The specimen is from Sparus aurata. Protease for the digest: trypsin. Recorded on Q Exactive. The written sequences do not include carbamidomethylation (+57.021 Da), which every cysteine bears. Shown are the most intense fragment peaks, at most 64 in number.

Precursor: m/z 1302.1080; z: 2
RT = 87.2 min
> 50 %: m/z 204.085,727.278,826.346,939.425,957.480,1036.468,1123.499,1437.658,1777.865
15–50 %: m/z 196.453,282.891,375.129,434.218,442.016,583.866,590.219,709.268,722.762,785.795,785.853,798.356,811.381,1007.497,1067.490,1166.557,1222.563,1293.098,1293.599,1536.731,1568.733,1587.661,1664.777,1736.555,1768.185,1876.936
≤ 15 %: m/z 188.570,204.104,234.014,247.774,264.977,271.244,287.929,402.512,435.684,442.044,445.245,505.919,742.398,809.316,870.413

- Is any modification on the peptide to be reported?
  Yes, it has acetylation on the N-terminus.

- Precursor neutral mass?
  2602.201 Da, found by subtracting 1.00728 from the m/z and multiplying the difference by 2.

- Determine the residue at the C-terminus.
  R, arginine.

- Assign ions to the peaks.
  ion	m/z
y3+ +QMR	434.218
y9+	1036.468
y10+ +S	1123.499
y11+ +V	1222.563
y13+ +TN	1437.658
y14+ +V	1536.731
y16+ +IQ	1777.865
y17+ +V	1876.936
y18++ +H	1007.497
b3+ +[Acetyl]-MNS	375.129
b5+ +NT	590.219
b6+ +H	727.278
b7+ +V	826.346
b8+ +I	939.425
b9+ +Q	1067.490
b10+ +V	1166.557
b15+	1664.777
b6-H2O+	709.268
b7-NH3+	809.316
a7+	798.356
precursor-H2O++	1293.098
precursor-NH3++	1293.599

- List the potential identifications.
  [Acetyl]-MNSNTHVIQVTNVSPSTTSEQMR
Conf.: firm